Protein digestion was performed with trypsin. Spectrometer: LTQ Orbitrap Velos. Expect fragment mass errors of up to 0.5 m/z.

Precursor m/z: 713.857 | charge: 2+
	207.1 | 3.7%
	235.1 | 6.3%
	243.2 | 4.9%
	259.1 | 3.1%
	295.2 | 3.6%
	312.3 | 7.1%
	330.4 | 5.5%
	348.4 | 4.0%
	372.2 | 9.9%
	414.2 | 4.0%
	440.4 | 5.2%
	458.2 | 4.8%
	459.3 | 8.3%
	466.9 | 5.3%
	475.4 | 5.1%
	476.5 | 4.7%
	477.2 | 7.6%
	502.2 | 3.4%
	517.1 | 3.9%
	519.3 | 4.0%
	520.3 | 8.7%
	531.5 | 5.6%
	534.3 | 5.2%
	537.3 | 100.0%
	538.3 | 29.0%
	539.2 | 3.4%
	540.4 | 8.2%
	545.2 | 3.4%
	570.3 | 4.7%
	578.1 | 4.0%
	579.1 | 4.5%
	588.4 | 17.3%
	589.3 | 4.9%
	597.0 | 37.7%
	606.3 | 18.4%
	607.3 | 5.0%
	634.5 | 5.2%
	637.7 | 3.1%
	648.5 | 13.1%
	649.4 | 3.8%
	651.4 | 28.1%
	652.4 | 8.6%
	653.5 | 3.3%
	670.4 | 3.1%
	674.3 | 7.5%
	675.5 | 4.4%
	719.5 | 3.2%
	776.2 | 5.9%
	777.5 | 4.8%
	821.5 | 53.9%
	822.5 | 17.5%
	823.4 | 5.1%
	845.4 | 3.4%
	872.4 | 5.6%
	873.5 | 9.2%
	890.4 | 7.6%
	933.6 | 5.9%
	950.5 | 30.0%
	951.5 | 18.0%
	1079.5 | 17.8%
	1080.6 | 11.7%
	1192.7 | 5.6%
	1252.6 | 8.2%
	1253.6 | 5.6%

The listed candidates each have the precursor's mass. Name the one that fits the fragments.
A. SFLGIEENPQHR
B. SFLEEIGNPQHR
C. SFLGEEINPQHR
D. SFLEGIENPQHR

Option: B; peptide: SFLEEIGNPQHR.

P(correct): 0.99
Interpreted peaks: {"y(2)": 312.3, "y(4)": 537.3, "y(5)": 651.4, "y(7)": 821.5, "y(8)": 950.5, "y(9)": 1079.5, "y(9) 2+": 540.4, "y(10)": 1192.7, "y(10) 2+": 597.0, "y(11) 2+": 670.4, "b(2)": 235.1, "b(4)": 477.2, "b(5)": 606.3, "b(6)": 719.5, "b(8)": 890.4, "b(11)": 1252.6, "y(2)-NH3": 295.2, "y(4)-H2O": 519.3, "y(4)-NH3": 520.3, "b(4)-H2O": 459.3, "b(5)-H2O": 588.4, "b(8)-H2O": 872.4, "b(8)-NH3": 873.5, "a(2)": 207.1, "y(4) 13C": 538.3, "b(5)-H2O 13C": 589.3, "b(5) 13C": 607.3, "y(5) 13C": 652.4, "y(7) 13C": 822.5, "y(8) 13C": 951.5, "y(9) 13C": 1080.6, "b(11) 13C": 1253.6}